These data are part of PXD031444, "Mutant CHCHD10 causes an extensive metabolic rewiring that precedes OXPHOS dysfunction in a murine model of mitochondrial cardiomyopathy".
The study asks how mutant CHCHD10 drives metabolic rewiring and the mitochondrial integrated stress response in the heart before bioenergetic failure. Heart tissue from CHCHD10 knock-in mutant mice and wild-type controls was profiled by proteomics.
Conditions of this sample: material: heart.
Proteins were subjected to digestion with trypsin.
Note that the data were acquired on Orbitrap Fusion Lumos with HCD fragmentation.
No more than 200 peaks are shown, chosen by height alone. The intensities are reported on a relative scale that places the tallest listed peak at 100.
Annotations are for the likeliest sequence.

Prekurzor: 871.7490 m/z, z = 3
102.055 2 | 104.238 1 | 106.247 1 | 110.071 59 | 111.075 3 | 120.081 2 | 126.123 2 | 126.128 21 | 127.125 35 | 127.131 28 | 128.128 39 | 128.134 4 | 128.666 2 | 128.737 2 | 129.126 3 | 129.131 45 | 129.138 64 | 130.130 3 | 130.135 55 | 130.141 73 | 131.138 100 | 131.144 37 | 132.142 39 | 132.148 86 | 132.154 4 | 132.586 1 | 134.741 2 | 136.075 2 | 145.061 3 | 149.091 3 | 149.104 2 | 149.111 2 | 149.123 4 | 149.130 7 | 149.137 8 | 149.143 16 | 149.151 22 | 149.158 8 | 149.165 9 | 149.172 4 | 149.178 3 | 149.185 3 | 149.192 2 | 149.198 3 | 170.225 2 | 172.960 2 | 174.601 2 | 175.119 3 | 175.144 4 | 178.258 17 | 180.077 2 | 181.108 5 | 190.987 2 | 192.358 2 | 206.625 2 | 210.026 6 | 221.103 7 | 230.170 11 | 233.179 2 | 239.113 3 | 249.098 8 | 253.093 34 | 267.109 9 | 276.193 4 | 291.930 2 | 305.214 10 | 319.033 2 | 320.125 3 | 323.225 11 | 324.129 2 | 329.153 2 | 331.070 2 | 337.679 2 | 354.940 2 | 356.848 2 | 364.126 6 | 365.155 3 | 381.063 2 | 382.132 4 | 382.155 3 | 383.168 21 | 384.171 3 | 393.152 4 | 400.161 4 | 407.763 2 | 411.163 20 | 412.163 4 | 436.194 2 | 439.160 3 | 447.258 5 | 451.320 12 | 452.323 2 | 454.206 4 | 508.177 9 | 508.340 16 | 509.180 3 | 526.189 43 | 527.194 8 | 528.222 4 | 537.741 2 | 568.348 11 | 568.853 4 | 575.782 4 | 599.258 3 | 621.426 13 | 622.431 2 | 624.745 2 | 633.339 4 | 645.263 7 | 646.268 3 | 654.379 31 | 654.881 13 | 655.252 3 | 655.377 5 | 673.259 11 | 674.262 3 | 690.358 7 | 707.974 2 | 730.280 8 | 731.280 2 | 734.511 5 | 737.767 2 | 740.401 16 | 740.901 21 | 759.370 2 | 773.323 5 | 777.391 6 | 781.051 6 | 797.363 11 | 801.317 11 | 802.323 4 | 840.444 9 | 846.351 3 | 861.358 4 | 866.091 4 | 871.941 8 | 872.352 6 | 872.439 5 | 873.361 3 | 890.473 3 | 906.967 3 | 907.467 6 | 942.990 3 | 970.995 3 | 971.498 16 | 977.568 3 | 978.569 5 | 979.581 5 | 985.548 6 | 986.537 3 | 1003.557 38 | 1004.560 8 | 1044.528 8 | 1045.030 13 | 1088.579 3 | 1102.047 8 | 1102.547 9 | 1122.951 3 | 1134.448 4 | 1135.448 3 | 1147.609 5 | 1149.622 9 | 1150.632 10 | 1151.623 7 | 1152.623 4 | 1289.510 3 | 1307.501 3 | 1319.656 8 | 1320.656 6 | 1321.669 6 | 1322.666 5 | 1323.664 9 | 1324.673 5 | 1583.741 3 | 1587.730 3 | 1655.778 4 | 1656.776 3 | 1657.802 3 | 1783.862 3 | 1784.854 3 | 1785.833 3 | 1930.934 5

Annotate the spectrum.
mz,ion
451.320,y1 +K[TMTpro]
508.340,y2 +G
621.426,y3 +L
734.511,y4 +I
568.348,y7 2+ +RNM
654.379,y9 2+ +GD
740.401,y11 2+ +GD
906.967,y14 2+ +AFD
970.995,y16 2+ +GA
1044.528,y17 2+ +F
1102.047,y18 2+ +D
145.061,b2 +SG
411.163,b4 +EH
526.189,b5 +D
673.259,b6 +F
730.280,b7 +G
801.317,b8 +A
1134.448,b11 +AFD
393.152,b4-H2O
508.177,b5-H2O
655.252,b6-H2O
383.168,a4
645.263,a6
773.323,a8
320.125,int DFG
324.129,int GEH
400.161,int HDF
439.160,int GEHD
102.055,imm(E)
110.071,imm(H)
120.081,imm(F)
305.214,tag ion
126.123,reporter ion
126.128,reporter ion
127.125,reporter ion
127.131,reporter ion
128.128,reporter ion
128.134,reporter ion
129.126,reporter ion
129.131,reporter ion
129.138,reporter ion
130.130,reporter ion
130.135,reporter ion
130.141,reporter ion
131.138,reporter ion
131.144,reporter ion
132.142,reporter ion
132.148,reporter ion
132.154,reporter ion
111.075,imm(H) isotope
384.171,a4 isotope
412.163,b4 isotope
452.323,y1 isotope
509.180,b5-H2O isotope
527.194,b5 isotope
568.853,y7 2+ isotope
622.431,y3 isotope
646.268,a6 isotope
654.881,y9 2+ isotope
655.377,y9 2+ 2nd isotope
674.262,b6 isotope
731.280,b7 isotope
740.901,y11 2+ isotope
802.323,b8 isotope
1045.030,y17 2+ isotope
1102.547,y18 2+ isotope
1135.448,b11 isotope

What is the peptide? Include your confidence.
SGEHDFGAAFDGDGDRNMILGK[TMTpro] 0.99

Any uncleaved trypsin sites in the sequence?
1 skipped, after R16.

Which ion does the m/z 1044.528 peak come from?
It is y17 2+ at m/z 1044.528: the last 17 residues (FGAAFDGDGDRNMILGK), charge 2+.

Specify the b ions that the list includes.
b2, b4, b5, b6, b7, b8 and b11.